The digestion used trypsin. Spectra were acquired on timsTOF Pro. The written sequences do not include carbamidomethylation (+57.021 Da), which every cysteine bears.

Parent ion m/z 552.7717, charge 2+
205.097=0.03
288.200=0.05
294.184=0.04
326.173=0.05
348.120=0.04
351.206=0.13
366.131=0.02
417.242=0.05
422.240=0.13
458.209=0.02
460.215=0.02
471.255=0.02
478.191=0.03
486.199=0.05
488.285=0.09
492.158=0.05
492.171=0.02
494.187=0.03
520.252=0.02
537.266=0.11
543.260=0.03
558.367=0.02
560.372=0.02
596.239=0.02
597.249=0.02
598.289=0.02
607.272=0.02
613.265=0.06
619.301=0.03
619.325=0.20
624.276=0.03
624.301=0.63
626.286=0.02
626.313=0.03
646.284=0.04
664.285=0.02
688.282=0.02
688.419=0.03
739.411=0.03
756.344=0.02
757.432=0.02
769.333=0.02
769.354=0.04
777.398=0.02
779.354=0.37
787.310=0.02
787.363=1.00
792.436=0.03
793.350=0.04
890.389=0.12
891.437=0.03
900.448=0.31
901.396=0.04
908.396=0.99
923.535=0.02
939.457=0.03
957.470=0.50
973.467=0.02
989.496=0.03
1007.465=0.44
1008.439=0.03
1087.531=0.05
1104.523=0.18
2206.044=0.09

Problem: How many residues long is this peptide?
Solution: Length: 10 residues.

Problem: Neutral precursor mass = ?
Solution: 1103.529 Da, obtained as 2 × (m/z − 1.00728).

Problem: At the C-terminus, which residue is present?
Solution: Lysine, written K.

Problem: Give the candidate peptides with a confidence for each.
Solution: FGLYSDAGFK
Estimated confidence: firm

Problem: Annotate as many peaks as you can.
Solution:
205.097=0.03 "b2"
288.200=0.05 "unassigned"
294.184=0.04 "y2"
326.173=0.05 "unassigned"
348.120=0.04 "int. YSD-H2O"
351.206=0.13 "y3"
366.131=0.02 "int. YSD"
417.242=0.05 "unassigned"
422.240=0.13 "y4"
458.209=0.02 "unassigned"
460.215=0.02 "unassigned"
471.255=0.02 "unassigned"
478.191=0.03 "unassigned"
486.199=0.05 "unassigned"
488.285=0.09 "unassigned"
492.158=0.05 "unassigned"
492.171=0.02 "unassigned"
494.187=0.03 "unassigned"
520.252=0.02 "unassigned"
537.266=0.11 "y5"
543.260=0.03 "unassigned"
558.367=0.02 "unassigned"
560.372=0.02 "unassigned"
596.239=0.02 "unassigned"
597.249=0.02 "unassigned"
598.289=0.02 "unassigned"
607.272=0.02 "y6-NH3"
613.265=0.06 "unassigned"
619.301=0.03 "unassigned"
619.325=0.20 "unassigned"
624.276=0.03 "unassigned"
624.301=0.63 "y6"
626.286=0.02 "unassigned"
626.313=0.03 "unassigned"
646.284=0.04 "unassigned"
664.285=0.02 "unassigned"
688.282=0.02 "unassigned"
688.419=0.03 "unassigned"
739.411=0.03 "unassigned"
756.344=0.02 "unassigned"
757.432=0.02 "unassigned"
769.333=0.02 "unassigned"
769.354=0.04 "y7-H2O"
777.398=0.02 "unassigned"
779.354=0.37 "unassigned"
787.310=0.02 "unassigned"
787.363=1.00 "y7"
792.436=0.03 "unassigned"
793.350=0.04 "b8-H2O"
890.389=0.12 "unassigned"
891.437=0.03 "unassigned"
900.448=0.31 "y8"
901.396=0.04 "unassigned"
908.396=0.99 "unassigned"
923.535=0.02 "unassigned"
939.457=0.03 "y9-H2O"
957.470=0.50 "y9"
973.467=0.02 "unassigned"
989.496=0.03 "unassigned"
1007.465=0.44 "unassigned"
1008.439=0.03 "unassigned"
1087.531=0.05 "unassigned"
1104.523=0.18 "unassigned"
2206.044=0.09 "unassigned"

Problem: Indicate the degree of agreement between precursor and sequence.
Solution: Against the calculated m/z of 552.7717, the error is +0.1 ppm.

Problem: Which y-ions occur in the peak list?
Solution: y2, y3, y4, y5, y6, y7, y8 and y9.

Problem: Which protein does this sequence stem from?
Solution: Alpha-galactosidase (EDS130_LOCUS15876, A0A814I9X3, Adineta ricciae), residues 107 to 116 (other genes whose proteins hold it: 10).